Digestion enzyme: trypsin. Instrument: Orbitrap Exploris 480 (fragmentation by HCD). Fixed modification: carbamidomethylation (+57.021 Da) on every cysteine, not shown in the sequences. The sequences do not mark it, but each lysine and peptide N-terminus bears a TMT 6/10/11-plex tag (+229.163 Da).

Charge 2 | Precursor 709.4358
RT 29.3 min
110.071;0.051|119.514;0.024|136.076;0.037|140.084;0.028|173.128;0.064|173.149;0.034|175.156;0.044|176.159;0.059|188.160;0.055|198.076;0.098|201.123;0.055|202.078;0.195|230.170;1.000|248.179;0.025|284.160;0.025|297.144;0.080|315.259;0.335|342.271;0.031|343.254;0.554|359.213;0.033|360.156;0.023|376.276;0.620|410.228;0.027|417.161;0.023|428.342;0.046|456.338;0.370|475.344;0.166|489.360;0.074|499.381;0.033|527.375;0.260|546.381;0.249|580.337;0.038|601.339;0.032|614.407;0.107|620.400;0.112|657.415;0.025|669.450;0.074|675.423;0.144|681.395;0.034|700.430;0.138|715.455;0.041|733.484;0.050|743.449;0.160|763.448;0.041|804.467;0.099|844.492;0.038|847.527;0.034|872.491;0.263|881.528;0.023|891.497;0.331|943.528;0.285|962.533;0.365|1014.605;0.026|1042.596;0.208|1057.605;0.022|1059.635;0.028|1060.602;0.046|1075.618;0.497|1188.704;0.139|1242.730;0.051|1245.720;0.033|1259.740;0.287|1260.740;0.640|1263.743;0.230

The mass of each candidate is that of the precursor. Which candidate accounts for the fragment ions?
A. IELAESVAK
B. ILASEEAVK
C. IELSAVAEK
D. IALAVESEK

Select B (ILASEEAVK).

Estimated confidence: very strong, 99%
Peaks accounted for: 230.170 -> cleaved tag, 315.259 -> a1, 343.254 -> b1, 376.276 -> y1, 417.161 -> int. ASEE, 428.342 -> a2, 456.338 -> b2, 475.344 -> y2, 499.381 -> a3, 527.375 -> b3, 546.381 -> y3, 614.407 -> b4, 657.415 -> y4-H2O, 675.423 -> y4, 700.430 -> parent-H2O^2, 715.455 -> a5, 743.449 -> b5, 804.467 -> y5, 844.492 -> a6, 872.491 -> b6, 891.497 -> y6, 943.528 -> b7, 962.533 -> y7, 1014.605 -> a8, 1042.596 -> b8, 1057.605 -> y8-H2O, 1075.618 -> y8